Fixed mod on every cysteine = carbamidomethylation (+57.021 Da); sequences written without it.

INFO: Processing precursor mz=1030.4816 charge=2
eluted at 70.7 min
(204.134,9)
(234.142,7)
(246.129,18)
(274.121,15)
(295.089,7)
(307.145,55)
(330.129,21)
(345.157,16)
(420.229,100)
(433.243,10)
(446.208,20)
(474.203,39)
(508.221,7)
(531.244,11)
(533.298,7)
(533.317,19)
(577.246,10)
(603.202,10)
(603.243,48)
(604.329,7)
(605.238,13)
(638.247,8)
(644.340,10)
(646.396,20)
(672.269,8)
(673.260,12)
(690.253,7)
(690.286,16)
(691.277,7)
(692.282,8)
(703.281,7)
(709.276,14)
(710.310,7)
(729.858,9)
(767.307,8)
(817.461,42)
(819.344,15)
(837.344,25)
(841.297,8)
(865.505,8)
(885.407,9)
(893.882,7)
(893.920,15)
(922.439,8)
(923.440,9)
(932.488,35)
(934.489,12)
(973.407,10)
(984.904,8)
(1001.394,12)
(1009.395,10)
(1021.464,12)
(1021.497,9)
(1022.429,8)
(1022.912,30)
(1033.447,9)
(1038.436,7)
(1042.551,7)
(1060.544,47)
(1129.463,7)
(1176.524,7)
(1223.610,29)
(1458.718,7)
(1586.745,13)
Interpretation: CIAEESFYQDGNLILCK (prob. 99%)
Mods: only the fixed ones
Calculated monoisotopic mass: 2058.9391 Da
Error: +4.6 ppm
Cleavages seen: 13 of 16
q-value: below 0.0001
Order not shown by the fragments: C1-I2, G11-N12, C16-K17
What each peak is:
m/z 246.13: a2
m/z 274.12: b2
m/z 307.15: y2
m/z 330.13: internal-AEE
m/z 345.16: b3
m/z 420.23: y3
m/z 446.21: a4
m/z 474.20: b4
m/z 533.32: y4
m/z 603.24: b5
m/z 646.40: y5
m/z 672.27: b6-H2O
m/z 690.29: b6
m/z 817.46: y7
m/z 819.34: b7-H2O
m/z 837.34: b7
m/z 885.41: y15-NH3 2+
m/z 893.92: y15 2+
m/z 932.49: y8
m/z 1021.46: precursor-H2O 2+
m/z 1042.55: y9-H2O
m/z 1060.54: y9
m/z 1223.61: y10
m/z 1586.75: y13

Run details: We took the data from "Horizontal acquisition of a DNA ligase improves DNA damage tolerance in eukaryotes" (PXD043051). The biological source of the sample is Adineta vaga. Recorded for this sample: material: whole animal soluble protein extract. Digestion was done with trypsin. Acquisition was done on timsTOF Pro.